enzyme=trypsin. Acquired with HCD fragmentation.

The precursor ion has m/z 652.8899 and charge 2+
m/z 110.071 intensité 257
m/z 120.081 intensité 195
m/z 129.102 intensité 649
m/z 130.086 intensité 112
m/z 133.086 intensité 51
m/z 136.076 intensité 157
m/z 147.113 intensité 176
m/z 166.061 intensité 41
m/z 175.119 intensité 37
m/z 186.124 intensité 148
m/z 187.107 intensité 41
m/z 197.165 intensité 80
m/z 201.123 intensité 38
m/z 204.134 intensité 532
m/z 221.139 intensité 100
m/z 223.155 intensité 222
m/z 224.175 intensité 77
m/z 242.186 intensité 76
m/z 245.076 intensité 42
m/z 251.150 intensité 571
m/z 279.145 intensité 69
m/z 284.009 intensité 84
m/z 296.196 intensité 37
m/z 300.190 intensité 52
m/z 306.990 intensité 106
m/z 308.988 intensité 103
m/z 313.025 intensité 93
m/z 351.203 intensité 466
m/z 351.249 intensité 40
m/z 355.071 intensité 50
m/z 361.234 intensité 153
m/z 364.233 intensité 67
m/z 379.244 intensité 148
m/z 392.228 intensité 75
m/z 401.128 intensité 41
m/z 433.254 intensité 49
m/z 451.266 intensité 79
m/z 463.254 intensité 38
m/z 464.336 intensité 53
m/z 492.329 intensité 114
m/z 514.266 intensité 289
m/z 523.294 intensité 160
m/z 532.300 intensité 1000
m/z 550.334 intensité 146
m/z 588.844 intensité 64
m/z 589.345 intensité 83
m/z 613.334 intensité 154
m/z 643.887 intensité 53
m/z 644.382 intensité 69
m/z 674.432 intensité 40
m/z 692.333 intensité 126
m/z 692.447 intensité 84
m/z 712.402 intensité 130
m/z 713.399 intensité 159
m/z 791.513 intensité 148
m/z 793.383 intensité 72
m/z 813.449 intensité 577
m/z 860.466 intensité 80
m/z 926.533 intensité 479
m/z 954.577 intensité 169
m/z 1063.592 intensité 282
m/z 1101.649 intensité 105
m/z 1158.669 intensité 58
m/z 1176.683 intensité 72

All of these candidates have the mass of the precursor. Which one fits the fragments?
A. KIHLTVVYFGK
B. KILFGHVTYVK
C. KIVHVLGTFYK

Chosen: A (KIHLTVVYFGK). Matching the b and y ions to the spectrum gives 20 for A, 7 for B and 7 for C.

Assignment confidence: 0.99
Annotated peaks: 532.300 [y(9)++] | 129.102 [y(1)-H2O] | 813.449 [y(7)] | 251.150 [internal IH] | 204.134 [y(2)] | 926.533 [y(8)] | 351.203 [y(3)] | 514.266 [y(4)] | 1063.592 [y(9)] | 110.071 [immonium H] | 223.155 [internal IH-CO] | 120.081 [immonium F] | 147.113 [y(1)] | 954.577 [b(8)] | 523.294 [y(9)-H2O++] | 136.076 [immonium Y] | 613.334 [y(5)] | 361.234 [b(3)-H2O] | 379.244 [b(3)] | 791.513 [b(7)] | 186.124 [y(2)-H2O] | 712.402 [y(6)] | 492.329 [b(4)] | 130.086 [y(1)-NH3] | 1101.649 [b(9)] | 692.447 [b(6)] | 589.345 [y(10)++ M+1] | 451.266 [internal HLTV] | 224.175 [b(2)-H2O] | 242.186 [b(2)] | 1176.683 [y(10)] | 644.382 [prec-NH3++] | 364.233 [internal IHL] | 588.844 [y(10)++] | 1158.669 [b(10)] | 643.887 [prec-H2O++] | 464.336 [a(4)] | 300.190 [internal TVV] | 187.107 [y(2)-NH3] | 674.432 [b(6)-H2O] | 351.249 [a(3)] | 463.254 [internal TVVY] | 201.123 [internal TV]